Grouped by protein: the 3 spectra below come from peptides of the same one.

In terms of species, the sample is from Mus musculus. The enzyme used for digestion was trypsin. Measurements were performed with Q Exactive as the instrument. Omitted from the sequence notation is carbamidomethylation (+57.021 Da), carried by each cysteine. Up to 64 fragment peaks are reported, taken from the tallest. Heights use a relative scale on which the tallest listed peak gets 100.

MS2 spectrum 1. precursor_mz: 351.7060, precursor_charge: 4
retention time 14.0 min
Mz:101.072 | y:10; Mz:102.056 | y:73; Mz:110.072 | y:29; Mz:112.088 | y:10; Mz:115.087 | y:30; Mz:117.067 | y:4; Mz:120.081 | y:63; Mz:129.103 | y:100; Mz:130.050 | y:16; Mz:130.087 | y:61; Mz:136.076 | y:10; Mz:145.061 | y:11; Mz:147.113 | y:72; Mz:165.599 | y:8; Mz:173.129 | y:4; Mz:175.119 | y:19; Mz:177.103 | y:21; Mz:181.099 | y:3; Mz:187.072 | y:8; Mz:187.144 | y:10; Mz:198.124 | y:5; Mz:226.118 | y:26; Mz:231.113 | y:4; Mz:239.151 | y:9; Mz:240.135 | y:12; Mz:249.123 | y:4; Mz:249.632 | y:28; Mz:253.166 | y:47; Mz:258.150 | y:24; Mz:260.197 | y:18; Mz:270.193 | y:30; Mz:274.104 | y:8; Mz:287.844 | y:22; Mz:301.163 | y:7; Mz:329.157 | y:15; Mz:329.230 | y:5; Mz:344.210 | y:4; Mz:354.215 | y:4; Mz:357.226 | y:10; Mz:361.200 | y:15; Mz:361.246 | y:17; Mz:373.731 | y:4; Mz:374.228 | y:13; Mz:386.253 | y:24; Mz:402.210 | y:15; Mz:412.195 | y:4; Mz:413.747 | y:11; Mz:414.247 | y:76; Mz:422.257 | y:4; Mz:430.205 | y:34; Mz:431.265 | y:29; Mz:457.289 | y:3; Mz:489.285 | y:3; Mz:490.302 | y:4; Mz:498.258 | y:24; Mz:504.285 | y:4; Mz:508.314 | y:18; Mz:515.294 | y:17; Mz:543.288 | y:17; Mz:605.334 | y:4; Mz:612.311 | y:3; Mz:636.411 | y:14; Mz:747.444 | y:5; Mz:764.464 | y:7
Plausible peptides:
1. LRSGEPQKFTLK (confidence 99%)
Ion assignments:
101.072: imm Q
102.056: imm E
112.088: imm R-NH3
117.067: internal SG-CO
120.081: imm F
129.103: y1-H2O
130.087: y1-NH3
145.061: internal SG
147.113: y1
187.072: internal GE
198.124: internal PQ-CO
226.118: internal PQ
231.113: internal FT-H2O
249.123: internal FT
253.166: b2-NH3
260.197: y2
270.193: b2
274.104: internal SGE
287.844: y7 3+
301.163: internal RSG
329.230: a3
354.215: internal PQK
357.226: b3
361.246: y3
373.731: y6-H2O 2+
374.228: y6-NH3 2+
386.253: a4
414.247: b4
422.257: y7-H2O 2+
430.205: internal RSGE
431.265: y7 2+
490.302: y4-H2O
508.314: y4
515.294: y9-H2O 2+
543.288: b5
636.411: y5
747.444: y6-NH3
764.464: y6

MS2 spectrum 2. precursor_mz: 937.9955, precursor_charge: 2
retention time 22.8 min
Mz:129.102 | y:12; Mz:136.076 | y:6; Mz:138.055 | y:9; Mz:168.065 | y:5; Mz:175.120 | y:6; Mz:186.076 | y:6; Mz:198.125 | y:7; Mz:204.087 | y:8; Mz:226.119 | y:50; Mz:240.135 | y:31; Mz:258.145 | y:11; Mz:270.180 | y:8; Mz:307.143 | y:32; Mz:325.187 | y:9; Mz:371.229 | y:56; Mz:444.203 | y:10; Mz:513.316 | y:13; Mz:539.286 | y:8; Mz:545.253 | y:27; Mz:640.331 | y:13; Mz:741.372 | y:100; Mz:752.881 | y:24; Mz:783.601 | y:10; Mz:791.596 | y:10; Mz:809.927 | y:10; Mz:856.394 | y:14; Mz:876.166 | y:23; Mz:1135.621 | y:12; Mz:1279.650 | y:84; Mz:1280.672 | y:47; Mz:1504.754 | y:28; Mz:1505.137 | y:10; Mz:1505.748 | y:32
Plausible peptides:
1. EKLPQPVQVDPVTHCK (confidence 99%)
Ion assignments:
129.102: y1-H2O
198.125: internal PQ-CO
226.119: internal PQ
240.135: b2-H2O
258.145: b2
307.143: y2
325.187: internal QPV
371.229: b3
444.203: y3
539.286: internal PVQVD
545.253: y4
640.331: y11 2+
741.372: y6
752.881: y13 2+
856.394: y7
1279.650: y11
1504.754: y13
1505.748: y13 isotope

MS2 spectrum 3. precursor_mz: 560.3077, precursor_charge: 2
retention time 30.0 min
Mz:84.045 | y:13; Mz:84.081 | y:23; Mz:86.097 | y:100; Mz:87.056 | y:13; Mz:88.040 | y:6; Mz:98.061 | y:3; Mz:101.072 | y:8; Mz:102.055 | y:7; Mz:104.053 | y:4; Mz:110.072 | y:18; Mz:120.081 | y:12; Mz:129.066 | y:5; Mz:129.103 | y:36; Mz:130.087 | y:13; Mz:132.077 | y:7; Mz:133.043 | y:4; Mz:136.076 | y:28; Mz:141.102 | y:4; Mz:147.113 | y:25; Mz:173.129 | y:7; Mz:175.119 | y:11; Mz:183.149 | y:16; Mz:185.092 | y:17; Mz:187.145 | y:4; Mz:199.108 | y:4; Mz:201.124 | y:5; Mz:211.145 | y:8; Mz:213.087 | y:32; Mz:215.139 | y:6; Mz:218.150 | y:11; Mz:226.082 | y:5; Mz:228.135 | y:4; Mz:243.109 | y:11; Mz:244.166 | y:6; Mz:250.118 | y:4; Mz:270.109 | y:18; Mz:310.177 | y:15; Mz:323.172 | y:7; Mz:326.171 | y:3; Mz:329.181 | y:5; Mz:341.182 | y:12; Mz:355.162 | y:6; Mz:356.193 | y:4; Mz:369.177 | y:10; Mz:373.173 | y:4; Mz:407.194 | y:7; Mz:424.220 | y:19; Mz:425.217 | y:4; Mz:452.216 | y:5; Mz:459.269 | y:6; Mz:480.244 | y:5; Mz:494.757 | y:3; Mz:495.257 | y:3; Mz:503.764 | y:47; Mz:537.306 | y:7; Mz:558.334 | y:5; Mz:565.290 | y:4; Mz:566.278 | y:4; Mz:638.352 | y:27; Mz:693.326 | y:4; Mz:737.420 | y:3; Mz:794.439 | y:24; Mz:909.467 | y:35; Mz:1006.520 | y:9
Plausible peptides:
1. LPDGVTINYK (confidence 99%)
Ion assignments:
84.081: imm K-NH3
86.097: imm L/I
87.056: imm N
88.040: imm D
129.103: y1-H2O
130.087: y1-NH3
136.076: imm Y
147.113: y1
173.129: internal VT-CO
183.149: a2
185.092: internal PD-CO
187.145: internal TI-CO
201.124: internal VT
211.145: b2
213.087: internal PD
215.139: internal TI
228.135: internal IN
270.109: internal PDG
310.177: y2
326.171: b3
329.181: internal TIN
369.177: internal PDGV
373.173: internal DGVT
407.194: y3-NH3
424.220: y3
494.757: y9-H2O 2+
495.257: y9-H2O 2+ isotope
503.764: y9 2+
537.306: y4
638.352: y5
737.420: y6
794.439: y7
909.467: y8
1006.520: y9

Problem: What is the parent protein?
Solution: Integrin beta-1 (Itgb1, P09055).

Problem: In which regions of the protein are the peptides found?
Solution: LRSGEPQKFTLK (123-134), LPDGVTINYK (389-398), EKLPQPVQVDPVTHCK (677-692).

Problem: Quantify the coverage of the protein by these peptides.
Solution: The coverage comes to 38 of 798 residues, or 5%.